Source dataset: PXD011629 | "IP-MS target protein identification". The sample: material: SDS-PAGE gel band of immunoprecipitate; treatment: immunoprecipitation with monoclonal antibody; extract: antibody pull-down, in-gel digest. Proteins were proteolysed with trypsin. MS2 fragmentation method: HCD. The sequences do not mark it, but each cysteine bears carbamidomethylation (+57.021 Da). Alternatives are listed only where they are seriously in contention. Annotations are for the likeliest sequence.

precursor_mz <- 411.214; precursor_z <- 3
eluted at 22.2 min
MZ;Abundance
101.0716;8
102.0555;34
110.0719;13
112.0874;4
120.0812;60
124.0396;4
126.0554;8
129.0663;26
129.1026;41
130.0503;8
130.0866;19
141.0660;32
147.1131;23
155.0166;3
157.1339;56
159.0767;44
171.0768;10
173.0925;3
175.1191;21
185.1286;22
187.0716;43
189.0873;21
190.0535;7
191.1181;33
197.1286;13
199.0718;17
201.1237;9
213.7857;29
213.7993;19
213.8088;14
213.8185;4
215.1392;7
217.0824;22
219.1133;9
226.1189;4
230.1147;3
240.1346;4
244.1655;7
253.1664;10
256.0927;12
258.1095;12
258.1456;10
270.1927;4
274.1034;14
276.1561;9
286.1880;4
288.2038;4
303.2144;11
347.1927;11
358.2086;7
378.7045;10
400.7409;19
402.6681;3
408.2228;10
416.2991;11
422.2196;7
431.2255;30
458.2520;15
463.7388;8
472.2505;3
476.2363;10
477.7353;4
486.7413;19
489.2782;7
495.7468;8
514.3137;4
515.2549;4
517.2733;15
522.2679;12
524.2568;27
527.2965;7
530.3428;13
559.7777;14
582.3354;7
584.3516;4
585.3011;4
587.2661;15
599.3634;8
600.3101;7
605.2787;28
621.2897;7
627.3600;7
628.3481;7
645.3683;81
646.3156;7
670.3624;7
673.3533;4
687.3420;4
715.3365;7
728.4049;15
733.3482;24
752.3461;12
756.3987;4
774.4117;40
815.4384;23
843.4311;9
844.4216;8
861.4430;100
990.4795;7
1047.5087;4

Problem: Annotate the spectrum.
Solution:
147.1131: y1+
645.3683: y6+
774.4117: y7+
861.4430: y8+
431.2255: y8++
990.4795: y9+
495.7468: y9++
559.7777: y10++
587.2661: b5+
129.1026: y1-H2O+
130.0866: y1-NH3+
627.3600: y6-H2O+
628.3481: y6-NH3+
756.3987: y7-H2O+
378.7045: y7-H2O++
843.4311: y8-H2O+
844.4216: y8-NH3+
422.2196: y8-H2O++
486.7413: y9-H2O++
256.0927: internal SEG-H2O
274.1034: internal SEG
101.0716: imm. Q
102.0555: imm. E
112.0874: imm. R-NH3

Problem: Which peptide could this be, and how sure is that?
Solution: IQESEGGIRDK
Confidence: high, 98%

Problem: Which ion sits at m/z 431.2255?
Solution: Identity of m/z 431.2255: y8++ - the last 8 residues (SEGGIRDK), charge 2+.